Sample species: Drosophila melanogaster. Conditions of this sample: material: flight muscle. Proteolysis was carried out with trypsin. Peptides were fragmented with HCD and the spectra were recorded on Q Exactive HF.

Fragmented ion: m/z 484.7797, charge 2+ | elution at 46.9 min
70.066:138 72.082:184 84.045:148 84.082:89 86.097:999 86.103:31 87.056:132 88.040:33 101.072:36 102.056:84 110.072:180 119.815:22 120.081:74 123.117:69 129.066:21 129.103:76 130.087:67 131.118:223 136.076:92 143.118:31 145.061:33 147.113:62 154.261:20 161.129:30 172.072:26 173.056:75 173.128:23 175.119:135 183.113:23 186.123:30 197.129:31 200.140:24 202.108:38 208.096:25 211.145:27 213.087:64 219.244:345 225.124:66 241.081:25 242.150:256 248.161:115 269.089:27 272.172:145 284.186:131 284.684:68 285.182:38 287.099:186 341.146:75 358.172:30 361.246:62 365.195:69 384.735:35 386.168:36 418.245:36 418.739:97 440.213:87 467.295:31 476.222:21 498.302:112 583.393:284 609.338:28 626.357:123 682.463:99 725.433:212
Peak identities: [(175.119, "y1"), (583.393, "y5"), (682.463, "y6"), (173.056, "b2"), (287.099, "b3"), (386.168, "b4"), (467.295, "y4-NH3"), (269.089, "b3-H2O"), (88.040, "a1"), (145.061, "a2"), (358.172, "a4"), (70.066, "Imm-P"), (72.082, "Imm-V"), (86.097, "Imm-L/I"), (87.056, "Imm-N")]
Best hit: DGNVVPLVR (fairly high)
Elemental formula: C42H73N13O13 | Mass error: -0.2 ppm | Share of listed intensity explained: 39% | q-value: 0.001 | Species: Drosophila melanogaster